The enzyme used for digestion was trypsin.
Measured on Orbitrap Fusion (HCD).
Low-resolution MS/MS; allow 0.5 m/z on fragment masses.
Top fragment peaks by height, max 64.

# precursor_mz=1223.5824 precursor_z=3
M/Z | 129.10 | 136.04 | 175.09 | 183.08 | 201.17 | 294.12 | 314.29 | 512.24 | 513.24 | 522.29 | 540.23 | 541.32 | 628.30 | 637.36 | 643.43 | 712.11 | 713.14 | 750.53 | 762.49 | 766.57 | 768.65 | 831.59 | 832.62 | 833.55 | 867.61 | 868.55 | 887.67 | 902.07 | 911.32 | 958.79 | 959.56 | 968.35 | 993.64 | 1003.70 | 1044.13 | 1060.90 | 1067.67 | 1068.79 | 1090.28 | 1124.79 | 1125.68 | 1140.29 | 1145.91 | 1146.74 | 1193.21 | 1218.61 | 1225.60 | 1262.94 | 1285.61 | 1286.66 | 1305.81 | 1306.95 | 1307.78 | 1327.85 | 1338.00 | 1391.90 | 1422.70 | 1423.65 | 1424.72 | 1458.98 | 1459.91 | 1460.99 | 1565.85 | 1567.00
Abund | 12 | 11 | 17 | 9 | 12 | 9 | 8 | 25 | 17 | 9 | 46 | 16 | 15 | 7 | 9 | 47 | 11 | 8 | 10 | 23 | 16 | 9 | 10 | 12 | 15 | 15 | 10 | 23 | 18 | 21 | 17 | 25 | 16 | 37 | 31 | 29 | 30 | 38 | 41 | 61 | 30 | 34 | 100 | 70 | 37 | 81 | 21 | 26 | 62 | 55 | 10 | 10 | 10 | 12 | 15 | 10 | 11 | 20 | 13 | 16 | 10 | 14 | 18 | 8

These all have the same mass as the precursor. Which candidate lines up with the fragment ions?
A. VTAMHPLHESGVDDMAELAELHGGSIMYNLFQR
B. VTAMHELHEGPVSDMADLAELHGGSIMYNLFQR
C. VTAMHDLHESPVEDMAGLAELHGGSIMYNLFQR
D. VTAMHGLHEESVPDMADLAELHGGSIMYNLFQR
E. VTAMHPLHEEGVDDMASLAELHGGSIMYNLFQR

Select E (VTAMHPLHEEGVDDMASLAELHGGSIMYNLFQR).

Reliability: almost certain, 99%
Matched peaks:
1285.61,y11
1286.66,y11 M+1
712.11,b20³⁺ or y12²⁺
540.23,b5
1044.13,y28³⁺
1067.67,b20²⁺
1262.94,y23²⁺
512.24,a5
766.57,b14²⁺
902.07,b17-H2O²⁺
911.32,b17²⁺
175.09,y1
541.32,b5 M+1
768.65,y13²⁺
867.61,b16²⁺
201.17,b2
1422.70,y12
136.04,imm. Y
1391.90,y25²⁺
887.67,b8
522.29,b5-H2O
183.08,b2-H2O
643.43,y11²⁺
750.53,b7
637.36,b6